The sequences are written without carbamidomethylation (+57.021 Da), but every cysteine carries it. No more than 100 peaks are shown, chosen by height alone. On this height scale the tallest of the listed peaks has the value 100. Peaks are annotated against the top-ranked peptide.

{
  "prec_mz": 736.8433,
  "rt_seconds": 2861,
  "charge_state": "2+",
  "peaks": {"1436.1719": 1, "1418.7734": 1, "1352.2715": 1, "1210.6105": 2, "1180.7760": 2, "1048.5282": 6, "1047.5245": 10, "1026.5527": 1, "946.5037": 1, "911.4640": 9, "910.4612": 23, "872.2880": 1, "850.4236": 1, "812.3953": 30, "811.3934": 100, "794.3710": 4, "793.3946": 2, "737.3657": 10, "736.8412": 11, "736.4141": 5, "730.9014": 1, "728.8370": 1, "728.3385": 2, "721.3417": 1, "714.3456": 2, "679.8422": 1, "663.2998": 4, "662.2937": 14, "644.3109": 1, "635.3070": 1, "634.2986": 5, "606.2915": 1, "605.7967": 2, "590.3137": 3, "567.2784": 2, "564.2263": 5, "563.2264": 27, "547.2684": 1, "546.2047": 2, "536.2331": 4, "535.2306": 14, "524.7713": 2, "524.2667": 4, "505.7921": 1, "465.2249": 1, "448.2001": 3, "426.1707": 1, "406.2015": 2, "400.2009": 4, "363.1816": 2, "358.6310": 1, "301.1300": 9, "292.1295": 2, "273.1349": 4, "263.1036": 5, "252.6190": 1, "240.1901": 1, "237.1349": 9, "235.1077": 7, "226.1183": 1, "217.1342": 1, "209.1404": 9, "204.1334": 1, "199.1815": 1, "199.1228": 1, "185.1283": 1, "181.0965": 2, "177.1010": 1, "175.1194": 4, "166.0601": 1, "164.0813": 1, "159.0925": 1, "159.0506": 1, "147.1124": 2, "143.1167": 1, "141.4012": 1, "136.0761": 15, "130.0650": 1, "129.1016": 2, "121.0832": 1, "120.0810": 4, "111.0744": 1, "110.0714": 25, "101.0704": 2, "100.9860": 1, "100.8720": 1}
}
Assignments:
110.0714 → imm. H
111.0744 → imm. H iso1
120.0810 → imm. F
121.0832 → imm. F iso1
136.0761 → imm. Y
175.1194 → y1
209.1404 → internal HV-CO
235.1077 → a2
237.1349 → internal HV
263.1036 → b2
273.1349 → internal YH-CO
301.1300 → internal YH
363.1816 → y3
400.2009 → internal YHV
406.2015 → y7^2
426.1707 → b3
448.2001 → internal FYH
524.2667 → y9^2
524.7713 → y9^2 iso1
535.2306 → a4
536.2331 → a4 iso1
546.2047 → b4-NH3
547.2684 → internal FYHV
563.2264 → b4
564.2263 → b4 iso1
567.2784 → y5
605.7967 → y10^2
634.2986 → a5
635.3070 → a5 iso1
662.2937 → b5
663.2998 → b5 iso1
714.3456 → y6
728.3385 → p-NH3^2
728.8370 → p-NH3^2 iso1
736.8412 → p^2
794.3710 → y7-NH3
811.3934 → y7
812.3953 → y7 iso1
910.4612 → y8
911.4640 → y8 iso1
1047.5245 → y9
1048.5282 → y9 iso1
Matches:
1) N[+0.9840]FYHVPFGFGMR	0.99
Modified residues: deamidation on N1 | Chemical formula: C71H93N17O16S | Monoisotopic mass: 1471.6707 Da | Error: +0.9 ppm | Backbone bonds with an ion: 8 of 11 | Species: Homo sapiens | Order taken from the database: N1-F2, G8-F9, G10-M11

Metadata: Taxon: Homo sapiens. Protease for the digest: trypsin. Fragmented using HCD.